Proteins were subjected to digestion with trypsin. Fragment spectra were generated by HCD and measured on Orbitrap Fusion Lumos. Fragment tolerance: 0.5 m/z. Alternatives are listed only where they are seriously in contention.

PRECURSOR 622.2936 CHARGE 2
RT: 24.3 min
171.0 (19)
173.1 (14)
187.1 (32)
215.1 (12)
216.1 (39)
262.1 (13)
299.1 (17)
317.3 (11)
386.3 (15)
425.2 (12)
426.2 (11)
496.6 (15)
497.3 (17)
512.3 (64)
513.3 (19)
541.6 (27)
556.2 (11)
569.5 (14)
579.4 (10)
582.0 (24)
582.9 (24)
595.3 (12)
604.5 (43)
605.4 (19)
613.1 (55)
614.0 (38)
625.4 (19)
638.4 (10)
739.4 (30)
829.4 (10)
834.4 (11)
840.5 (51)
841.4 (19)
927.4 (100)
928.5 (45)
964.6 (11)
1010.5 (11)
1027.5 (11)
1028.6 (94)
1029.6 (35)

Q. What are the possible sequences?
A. SGATSTNISYDK
Assignment confidence: very high, 99%

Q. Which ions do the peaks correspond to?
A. y8 at 927.4, y9 at 1028.6, y4 at 512.3, prec-18^2 at 613.1, y7 at 840.5, y8 13C at 928.5, b3 at 216.1, y9 13C at 1029.6, y6 at 739.4, y5 at 625.4, y4 13C at 513.3, y7 13C at 841.4, b4-18 at 299.1, b5-18 at 386.3, y2 at 262.1, y3 at 425.2, b4 at 317.3, y9-18 at 1010.5